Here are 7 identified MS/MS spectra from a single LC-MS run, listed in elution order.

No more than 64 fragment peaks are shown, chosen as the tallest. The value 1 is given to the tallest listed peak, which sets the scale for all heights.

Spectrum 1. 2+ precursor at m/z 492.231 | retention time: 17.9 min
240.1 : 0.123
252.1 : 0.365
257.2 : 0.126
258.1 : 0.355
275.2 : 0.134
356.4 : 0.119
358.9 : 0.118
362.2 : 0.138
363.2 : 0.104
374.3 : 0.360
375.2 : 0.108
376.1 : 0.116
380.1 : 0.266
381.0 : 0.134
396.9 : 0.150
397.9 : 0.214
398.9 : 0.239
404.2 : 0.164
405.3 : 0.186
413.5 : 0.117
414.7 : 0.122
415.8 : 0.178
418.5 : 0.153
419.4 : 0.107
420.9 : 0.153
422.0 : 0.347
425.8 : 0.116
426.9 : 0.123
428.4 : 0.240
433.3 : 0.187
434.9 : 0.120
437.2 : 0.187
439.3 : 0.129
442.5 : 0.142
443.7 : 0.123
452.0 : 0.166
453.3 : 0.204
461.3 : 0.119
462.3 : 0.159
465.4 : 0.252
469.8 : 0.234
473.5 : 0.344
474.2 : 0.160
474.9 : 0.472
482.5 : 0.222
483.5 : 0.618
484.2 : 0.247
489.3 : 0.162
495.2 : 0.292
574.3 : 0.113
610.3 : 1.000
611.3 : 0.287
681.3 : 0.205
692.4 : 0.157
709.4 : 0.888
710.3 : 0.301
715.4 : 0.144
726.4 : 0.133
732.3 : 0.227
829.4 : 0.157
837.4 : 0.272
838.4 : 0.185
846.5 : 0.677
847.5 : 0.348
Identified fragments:
* 275.2 = y2
* 374.3 = y3
* 489.3 = y4
* 732.3 = y6
* 846.5 = y7
* 252.1 = b2
* 380.1 = b3
* 495.2 = b4
* 610.3 = b5
* 709.4 = b6
* 837.4 = b7
* 257.2 = y2-H2O
* 258.1 = y2-NH3
* 715.4 = y6-NH3
* 829.4 = y7-NH3
* 362.2 = b3-H2O
* 483.5 = parent-H2O²⁺
* 375.2 = y3+i
* 611.3 = b5+i
* 710.3 = b6+i
* 838.4 = b7+i
* 847.5 = y7+i
Suggested sequence: HNQDDVQK, probability 99%
Explained intensity: 50%
Bonds covered: 7 of 7
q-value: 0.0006
Order taken from the database: none

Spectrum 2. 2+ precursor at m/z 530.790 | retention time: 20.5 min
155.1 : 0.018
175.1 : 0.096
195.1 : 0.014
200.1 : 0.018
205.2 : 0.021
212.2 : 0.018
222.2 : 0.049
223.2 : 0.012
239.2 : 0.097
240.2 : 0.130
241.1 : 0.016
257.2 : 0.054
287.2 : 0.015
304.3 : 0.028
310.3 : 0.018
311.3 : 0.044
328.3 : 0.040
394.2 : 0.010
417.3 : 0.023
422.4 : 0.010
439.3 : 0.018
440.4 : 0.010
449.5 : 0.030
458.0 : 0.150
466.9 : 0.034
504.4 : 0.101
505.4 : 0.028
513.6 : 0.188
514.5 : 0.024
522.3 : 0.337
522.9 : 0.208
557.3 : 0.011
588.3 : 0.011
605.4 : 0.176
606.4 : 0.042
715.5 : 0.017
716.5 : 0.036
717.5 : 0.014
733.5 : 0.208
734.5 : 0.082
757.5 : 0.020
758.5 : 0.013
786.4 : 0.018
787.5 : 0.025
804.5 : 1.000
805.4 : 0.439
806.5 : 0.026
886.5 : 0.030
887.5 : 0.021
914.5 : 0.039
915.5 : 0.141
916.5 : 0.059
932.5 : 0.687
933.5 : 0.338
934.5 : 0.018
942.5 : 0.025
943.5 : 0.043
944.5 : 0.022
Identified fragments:
* 175.1 = y1
* 304.3 = y2
* 417.3 = y3
* 504.4 = y4
* 605.4 = y5
* 733.5 = y6
* 804.5 = y7
* 932.5 = y8
* 466.9 = y8²⁺
* 257.2 = b2
* 328.3 = b3
* 757.5 = b7
* 886.5 = b8
* 716.5 = y6-NH3
* 787.5 = y7-NH3
* 914.5 = y8-H2O
* 915.5 = y8-NH3
* 458.0 = y8-H2O²⁺
* 239.2 = b2-H2O
* 240.2 = b2-NH3
* 311.3 = b3-NH3
* 505.4 = y4+i
* 606.4 = y5+i
* 717.5 = y6-NH3+i
* 734.5 = y6+i
* 805.4 = y7+i
* 887.5 = b8+i
* 916.5 = y8-NH3+i
* 933.5 = y8+i
Suggested sequence: KQAQTSIER, probability 99%
Explained intensity: 77%
Bonds covered: 8 of 8
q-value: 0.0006
Order taken from the database: none

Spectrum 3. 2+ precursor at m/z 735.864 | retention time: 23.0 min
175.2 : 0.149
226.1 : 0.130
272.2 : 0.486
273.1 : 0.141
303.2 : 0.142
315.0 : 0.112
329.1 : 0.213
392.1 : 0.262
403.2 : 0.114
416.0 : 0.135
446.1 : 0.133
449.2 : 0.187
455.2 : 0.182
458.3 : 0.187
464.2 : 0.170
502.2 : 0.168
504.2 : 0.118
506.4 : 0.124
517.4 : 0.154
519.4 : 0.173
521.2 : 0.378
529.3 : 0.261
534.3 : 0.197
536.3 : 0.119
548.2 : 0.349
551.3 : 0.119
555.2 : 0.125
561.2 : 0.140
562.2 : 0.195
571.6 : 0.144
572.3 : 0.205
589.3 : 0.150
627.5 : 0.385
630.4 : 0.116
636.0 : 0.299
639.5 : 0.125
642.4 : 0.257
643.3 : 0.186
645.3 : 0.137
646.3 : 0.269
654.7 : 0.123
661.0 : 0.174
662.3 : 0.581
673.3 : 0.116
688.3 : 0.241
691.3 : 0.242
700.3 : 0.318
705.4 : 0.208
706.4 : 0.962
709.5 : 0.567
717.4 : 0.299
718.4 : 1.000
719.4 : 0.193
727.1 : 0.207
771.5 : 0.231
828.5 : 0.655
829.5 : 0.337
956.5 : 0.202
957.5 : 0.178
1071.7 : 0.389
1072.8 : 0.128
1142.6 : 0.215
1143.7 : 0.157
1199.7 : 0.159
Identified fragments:
* 175.2 = y1
* 272.2 = y2
* 458.3 = y4
* 529.3 = y5
* 642.4 = y6
* 771.5 = y7
* 828.5 = y8
* 956.5 = y9
* 1071.7 = y10
* 1142.6 = y11
* 636.0 = y12²⁺
* 329.1 = b3
* 643.3 = b6
* 700.3 = b7
* 1199.7 = b12
* 727.1 = parent-H2O²⁺
* 829.5 = y8+i
* 1072.8 = y10+i
* 1143.7 = y11+i
Suggested sequence: AEQADKGEIAGEPR, probability 99%
Explained intensity: 32%
Bonds covered: 11 of 13
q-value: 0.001
Order taken from the database: A1-E2, G11-E12

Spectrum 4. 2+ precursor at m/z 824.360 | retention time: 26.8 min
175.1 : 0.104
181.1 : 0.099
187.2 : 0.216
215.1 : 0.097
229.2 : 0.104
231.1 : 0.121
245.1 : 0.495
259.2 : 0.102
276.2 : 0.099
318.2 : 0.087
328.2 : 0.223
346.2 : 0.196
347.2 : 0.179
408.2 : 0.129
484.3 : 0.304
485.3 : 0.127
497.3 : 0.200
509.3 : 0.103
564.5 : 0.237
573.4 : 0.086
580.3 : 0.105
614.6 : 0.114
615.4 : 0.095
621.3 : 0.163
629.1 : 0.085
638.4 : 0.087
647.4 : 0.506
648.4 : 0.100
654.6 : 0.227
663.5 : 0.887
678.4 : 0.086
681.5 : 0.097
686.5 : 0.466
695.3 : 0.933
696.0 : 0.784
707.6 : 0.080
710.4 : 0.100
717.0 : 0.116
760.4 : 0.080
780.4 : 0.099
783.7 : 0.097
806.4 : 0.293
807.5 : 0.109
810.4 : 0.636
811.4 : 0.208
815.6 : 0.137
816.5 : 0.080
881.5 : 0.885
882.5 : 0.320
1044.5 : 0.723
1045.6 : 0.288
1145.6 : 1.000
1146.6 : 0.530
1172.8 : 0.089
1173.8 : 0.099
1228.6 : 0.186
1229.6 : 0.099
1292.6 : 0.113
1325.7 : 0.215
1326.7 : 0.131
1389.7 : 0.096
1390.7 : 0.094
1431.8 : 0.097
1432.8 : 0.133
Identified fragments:
* 175.1 = y1
* 276.2 = y2
* 347.2 = y3
* 484.3 = y4
* 647.4 = y5
* 810.4 = y6
* 881.5 = y7
* 1044.5 = y8
* 1145.6 = y9
* 573.4 = y9²⁺
* 1292.6 = y10
* 1389.7 = y11
* 695.3 = y11²⁺
* 259.2 = b2
* 231.1 = a2
* 328.2 = a3
* 815.6 = parent-H2O²⁺
* 648.4 = y5+i
* 811.4 = y6+i
* 882.5 = y7+i
* 1045.6 = y8+i
* 1146.6 = y9+i
* 1390.7 = y11+i
Suggested sequence: EEPM[+15.9949]TYAYYHATR, probability 99%
Explained intensity: 51%
Bonds covered: 11 of 12
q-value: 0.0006
Order taken from the database: none

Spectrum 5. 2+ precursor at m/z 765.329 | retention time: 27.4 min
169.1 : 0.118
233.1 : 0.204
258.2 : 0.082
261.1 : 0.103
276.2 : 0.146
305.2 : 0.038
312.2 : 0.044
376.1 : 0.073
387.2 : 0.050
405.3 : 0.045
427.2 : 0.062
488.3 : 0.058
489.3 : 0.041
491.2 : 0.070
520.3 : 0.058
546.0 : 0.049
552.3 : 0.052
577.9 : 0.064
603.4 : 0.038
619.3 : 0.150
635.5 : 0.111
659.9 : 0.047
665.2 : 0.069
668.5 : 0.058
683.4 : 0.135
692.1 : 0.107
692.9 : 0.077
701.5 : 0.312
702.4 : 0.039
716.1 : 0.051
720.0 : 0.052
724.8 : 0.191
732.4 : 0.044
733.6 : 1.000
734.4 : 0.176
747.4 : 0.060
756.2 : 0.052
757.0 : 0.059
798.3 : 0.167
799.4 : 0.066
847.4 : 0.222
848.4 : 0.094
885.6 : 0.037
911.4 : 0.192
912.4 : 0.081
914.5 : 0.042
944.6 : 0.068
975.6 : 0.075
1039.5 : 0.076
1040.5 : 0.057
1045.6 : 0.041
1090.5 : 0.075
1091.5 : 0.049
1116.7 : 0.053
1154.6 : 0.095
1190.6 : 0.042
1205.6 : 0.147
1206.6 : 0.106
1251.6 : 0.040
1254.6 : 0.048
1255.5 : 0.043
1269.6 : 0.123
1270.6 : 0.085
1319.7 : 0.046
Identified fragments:
* 276.2 = y2
* 405.3 = y3
* 552.3 = y4
* 683.4 = y5
* 798.3 = y6
* 911.4 = y7
* 1039.5 = y8
* 520.3 = y8²⁺
* 1154.6 = y9
* 577.9 = y9²⁺
* 1269.6 = y10
* 635.5 = y10²⁺
* 692.1 = y11²⁺
* 261.1 = b2
* 376.1 = b3
* 491.2 = b4
* 619.3 = b5
* 732.4 = b6
* 847.4 = b7
* 1254.6 = b10
* 258.2 = y2-H2O
* 387.2 = y3-H2O
* 1251.6 = y10-H2O
* 233.1 = a2
* 799.4 = y6+i
* 848.4 = b7+i
* 912.4 = y7+i
* 1040.5 = y8+i
* 1255.5 = b10+i
* 1270.6 = y10+i
Suggested sequence: M[+15.9949]LDDKLDMM[+15.9949]EEK, probability 85% / M[+15.9949]LDDKLDM[+15.9949]MEEK, probability 15%
These differ only in where the modification sits.
Explained intensity: 45%
Bonds covered: 10 of 11
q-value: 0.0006
Order taken from the database: E11-K12

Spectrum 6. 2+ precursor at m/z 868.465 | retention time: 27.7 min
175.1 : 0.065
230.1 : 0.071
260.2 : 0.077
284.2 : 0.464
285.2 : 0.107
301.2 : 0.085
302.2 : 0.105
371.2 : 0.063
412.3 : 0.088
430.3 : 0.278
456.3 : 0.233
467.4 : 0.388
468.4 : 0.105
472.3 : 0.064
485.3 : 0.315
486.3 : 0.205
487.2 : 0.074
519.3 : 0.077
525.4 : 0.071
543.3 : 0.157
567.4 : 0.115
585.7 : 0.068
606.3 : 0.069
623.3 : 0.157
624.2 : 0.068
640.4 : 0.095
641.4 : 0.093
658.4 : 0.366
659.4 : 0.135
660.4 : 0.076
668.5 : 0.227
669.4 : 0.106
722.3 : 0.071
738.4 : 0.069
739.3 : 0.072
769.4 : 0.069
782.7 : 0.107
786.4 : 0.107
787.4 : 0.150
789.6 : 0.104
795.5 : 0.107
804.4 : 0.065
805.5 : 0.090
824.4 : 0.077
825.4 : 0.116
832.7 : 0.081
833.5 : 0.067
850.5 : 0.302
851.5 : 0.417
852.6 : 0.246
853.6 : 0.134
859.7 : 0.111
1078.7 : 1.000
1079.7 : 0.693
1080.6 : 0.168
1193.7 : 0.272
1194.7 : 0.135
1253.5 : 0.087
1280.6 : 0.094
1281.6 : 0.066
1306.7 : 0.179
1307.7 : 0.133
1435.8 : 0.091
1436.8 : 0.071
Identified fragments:
* 260.2 = y2
* 456.3 = y4
* 795.5 = y7
* 852.6 = y8
* 1078.7 = y10
* 1193.7 = y11
* 1306.7 = y12
* 1435.8 = y13
* 782.7 = y14²⁺
* 301.2 = b3
* 430.3 = b4
* 543.3 = b5
* 658.4 = b6
* 1280.6 = b12
* 567.4 = y5-NH3
* 284.2 = b3-NH3
* 412.3 = b4-H2O
* 525.4 = b5-H2O
* 640.4 = b6-H2O
* 738.4 = b7-NH3
* 859.7 = parent-H2O²⁺
* 659.4 = b6+i
* 853.6 = y8+i
* 1079.7 = y10+i
* 1194.7 = y11+i
* 1281.6 = b12+i
* 1307.7 = y12+i
* 1436.8 = y13+i
Suggested sequence: ATKELDPEGPNQPVIK, probability 99%
Explained intensity: 56%
Bonds covered: 9 of 15
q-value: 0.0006
Order taken from the database: A1-T2, P7-E8, P10-Q12, P13-V14, I15-K16

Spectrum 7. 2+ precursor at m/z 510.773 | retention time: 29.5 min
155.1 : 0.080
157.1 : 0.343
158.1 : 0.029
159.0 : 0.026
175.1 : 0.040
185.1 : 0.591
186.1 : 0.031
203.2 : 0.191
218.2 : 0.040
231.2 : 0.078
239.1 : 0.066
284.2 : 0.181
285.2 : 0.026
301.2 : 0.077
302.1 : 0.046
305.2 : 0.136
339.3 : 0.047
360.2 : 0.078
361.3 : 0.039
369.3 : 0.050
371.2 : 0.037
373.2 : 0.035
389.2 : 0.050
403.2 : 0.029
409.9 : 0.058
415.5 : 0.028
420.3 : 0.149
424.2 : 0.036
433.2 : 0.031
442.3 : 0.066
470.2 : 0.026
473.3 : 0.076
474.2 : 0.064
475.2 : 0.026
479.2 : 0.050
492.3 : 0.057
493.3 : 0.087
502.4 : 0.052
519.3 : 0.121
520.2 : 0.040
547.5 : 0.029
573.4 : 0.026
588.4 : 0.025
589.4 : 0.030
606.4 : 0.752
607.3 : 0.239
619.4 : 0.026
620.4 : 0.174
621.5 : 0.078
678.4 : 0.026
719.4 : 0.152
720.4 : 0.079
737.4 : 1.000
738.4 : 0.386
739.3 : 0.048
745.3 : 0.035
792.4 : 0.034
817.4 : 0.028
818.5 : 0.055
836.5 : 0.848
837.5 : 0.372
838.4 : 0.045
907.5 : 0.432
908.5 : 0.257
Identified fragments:
* 218.2 = y2
* 305.2 = y3
* 420.3 = y4
* 519.3 = y5
* 606.4 = y6
* 737.4 = y7
* 836.5 = y8
* 907.5 = y9
* 185.1 = b2
* 284.2 = b3
* 588.4 = y6-H2O
* 719.4 = y7-H2O
* 818.5 = y8-H2O
* 157.1 = a2
* 573.4 = a6
* 520.2 = y5+i
* 607.3 = y6+i
* 738.4 = y7+i
* 837.5 = y8+i
* 908.5 = y9+i
Suggested sequence: LAVMSVDSAK, probability 99%
Explained intensity: 72%
Bonds covered: 8 of 9
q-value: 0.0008
Order taken from the database: A9-K10

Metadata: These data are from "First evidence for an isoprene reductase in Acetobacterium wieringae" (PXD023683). Recorded for this sample: organism: enrichment culture (Acetobacterium wieringae and Comamonas sp.); material: cells; medium: H2/bicarbonate minimal medium; treatment: isoprene; time: 10 days. Enzyme: trypsin. Acquisition details: instrument Orbitrap Fusion Lumos, fragmentation HCD. Fragment masses are of low resolution, good to about 0.5 m/z.